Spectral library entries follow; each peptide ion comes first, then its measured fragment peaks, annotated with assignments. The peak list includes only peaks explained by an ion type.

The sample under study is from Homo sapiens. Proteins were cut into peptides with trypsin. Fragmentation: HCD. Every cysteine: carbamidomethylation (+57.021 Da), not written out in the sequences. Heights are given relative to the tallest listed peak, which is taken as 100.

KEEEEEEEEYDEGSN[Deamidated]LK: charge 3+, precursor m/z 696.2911
	136.076  100 (imm(Y))
	763.351  61 (y7+)
	102.056  60 (imm(E))
	241.083  40 (internal EE-H2O)
	519.280  39 (y5+)
	926.413  35 (y8+)
	259.093  33 (internal EE)
	260.198  31 (y2+)
	129.103  30 (y1-H2O+)
	648.323  29 (y6+)
	774.318  27 (b6+)
	903.361  25 (b7+)
	147.114  22 (y1+)
	1032.407  20 (b8+)
	1161.442  18 (b9+)
	645.274  17 (b5+)
	370.126  13 (internal EEE-H2O)
	245.078  13 (internal DE)
	1055.460  12 (y9+)
	279.099  12 (internal YD)
	130.087  11 (y1-NH3+)
	388.138  11 (internal EEE)
	251.104  9 (internal YD-CO)
	630.310  9 (y6-H2O+)
	375.225  9 (y3+)
	627.264  8 (b5-H2O+)
	756.299  8 (b6-H2O+)
	389.135  8 (internal DEGS)
	463.710  7 (y8++)
	217.083  7 (internal DE-CO)
	498.219  6 (b4-H2O+)
	258.147  6 (b2+)
	387.189  6 (b3+)
	885.347  6 (b7-H2O+)
	240.135  6 (b2-H2O+)
	462.256  6 (y4+)
	1014.388  5 (b8-H2O+)
	516.229  5 (b4+)
	369.178  5 (b3-H2O+)
	746.327  5 (y7-NH3+)
Confidence: 98%

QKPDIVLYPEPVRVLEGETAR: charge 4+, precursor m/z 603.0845
	726.894  100 (y13++)
	613.846  52 (y11++)
	136.076  45 (imm(Y))
	808.425  19 (y14++)
	199.108  17 (internal PE-CO)
	865.473  14 (y15++ isotope)
	227.103  14 (internal PE)
	175.119  13 (y1+)
	326.171  10 (internal PDI)
	681.394  9 (b6+)
	864.969  9 (y15++)
	664.366  8 (b6-NH3+)
	425.241  8 (internal PDIV)
	678.371  8 (y12++)
	538.325  7 (internal PDIVL)
	213.160  7 (internal IV)
	533.269  7 (y5+)
	173.092  7 (internal TA)
	794.482  7 (b7+)
	605.335  6 (y11-NH3++)
	662.315  6 (y6+)
	1019.547  6 (y18-H2O++)
	718.385  6 (y19+++)
	663.384  5 (b6-H2O+)
	776.472  5 (b7-H2O+)
	239.150  5 (b2-H2O+)
	565.300  5 (b5-NH3+)
	484.933  5 (y13+++)
	874.468  5 (y8+)
	120.081  5 (b2-H2O++)
	775.397  4 (y7+)
	213.087  4 (internal PD)
	347.205  4 (y3+)
	329.195  4 (y3-H2O+)
	300.155  4 (internal LEG)
	1013.539  4 (y9-NH3+)
	582.330  4 (b5+)
	240.135  3 (b2-NH3+)
	564.317  3 (b5-H2O+)
	777.456  3 (b7-NH3+)
	957.541  3 (b8+)
Confidence: 99%

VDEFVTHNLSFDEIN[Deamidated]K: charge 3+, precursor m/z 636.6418
	120.082  100 (imm(F))
	147.114  90 (y1+)
	262.141  87 (y2+)
	129.103  80 (y1-H2O+)
	215.104  68 (b2+)
	187.109  60 (a2+)
	130.087  58 (y1-NH3+)
	110.072  54 (imm(H))
	102.056  32 (imm(E))
	904.923  23 (y15++)
	392.144  20 (internal DEF)
	1080.526  20 (y9+)
	853.401  19 (y7+)
	375.225  18 (y3+)
	609.297  15 (y10++)
	244.131  14 (y2-H2O+)
	344.146  12 (b3+)
	245.114  12 (y2-NH3+)
	766.364  12 (y6+)
	659.817  11 (y11++)
Confidence: 99%

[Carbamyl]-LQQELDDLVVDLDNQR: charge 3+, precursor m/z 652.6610
	859.428  100 (y7+)
	760.359  97 (y6+)
	645.332  61 (y5+)
	532.248  40 (y4+)
	417.221  35 (y3+)
	542.257  28 (b4+)
	129.103  28 (a1+)
	958.497  26 (y8+)
	344.146  18 (internal LDD)
	101.072  17 (imm(Q))
	285.156  15 (b2+)
	157.098  13 (b1+)
	258.109  13 (internal QE)
	175.119  11 (y1+)
	655.343  11 (b5+)
	257.125  10 (internal QQ)
	240.098  10 (internal QE-H2O)
	201.124  10 (internal LD-CO)
	215.103  9 (internal VD)
	413.215  9 (b3+)
	499.252  9 (internal QQEL)
	229.119  8 (internal LD)
	386.168  8 (internal QQE)
	187.108  8 (internal VD-CO)
	303.178  6 (y2+)
	371.192  6 (internal QEL)
	885.397  5 (b7+)
	102.056  5 (imm(E))
	525.233  5 (b4-NH3+)
	743.335  5 (y6-NH3+)
	473.186  4 (internal ELDD)
	400.194  4 (y3-NH3+)
	443.214  4 (internal DDLV)
	515.222  4 (y4-NH3+)
	286.151  4 (y2-NH3+)
	841.415  4 (y7-H2O+)
	231.062  4 (internal DD)
	314.172  4 (internal VVD)
	486.220  4 (internal QELD)
Confidence: 99%